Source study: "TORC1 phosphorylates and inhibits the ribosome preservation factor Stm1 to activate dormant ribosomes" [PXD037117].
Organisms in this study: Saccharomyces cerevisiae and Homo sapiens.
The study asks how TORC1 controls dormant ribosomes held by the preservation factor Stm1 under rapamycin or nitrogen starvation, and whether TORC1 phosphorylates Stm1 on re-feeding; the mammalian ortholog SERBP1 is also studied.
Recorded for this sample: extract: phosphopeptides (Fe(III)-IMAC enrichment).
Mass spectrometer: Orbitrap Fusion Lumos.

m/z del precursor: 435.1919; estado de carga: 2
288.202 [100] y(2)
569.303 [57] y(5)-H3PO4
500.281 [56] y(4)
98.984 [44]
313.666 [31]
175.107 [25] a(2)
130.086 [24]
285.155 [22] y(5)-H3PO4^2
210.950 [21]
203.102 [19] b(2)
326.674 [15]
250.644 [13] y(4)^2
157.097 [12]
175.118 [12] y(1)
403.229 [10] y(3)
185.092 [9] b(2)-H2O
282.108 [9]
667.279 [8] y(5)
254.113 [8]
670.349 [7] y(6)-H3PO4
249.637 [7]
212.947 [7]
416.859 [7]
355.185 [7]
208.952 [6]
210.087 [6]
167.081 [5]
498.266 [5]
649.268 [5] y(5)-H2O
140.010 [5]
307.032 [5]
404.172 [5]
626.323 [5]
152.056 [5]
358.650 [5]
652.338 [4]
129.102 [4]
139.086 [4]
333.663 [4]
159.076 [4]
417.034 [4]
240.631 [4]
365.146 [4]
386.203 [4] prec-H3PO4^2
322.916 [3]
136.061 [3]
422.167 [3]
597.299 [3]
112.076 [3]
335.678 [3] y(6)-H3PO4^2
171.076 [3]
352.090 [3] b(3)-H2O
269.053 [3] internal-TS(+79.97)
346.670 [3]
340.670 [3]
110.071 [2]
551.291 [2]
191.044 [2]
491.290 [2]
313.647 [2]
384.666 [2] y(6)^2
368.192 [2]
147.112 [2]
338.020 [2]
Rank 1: TTS(+79.97)PDIR
Confidence: 99%
Calculated monoisotopic mass: 868.3692 Da; Mass error: +0.1 ppm; Bonds covered: 6 of 6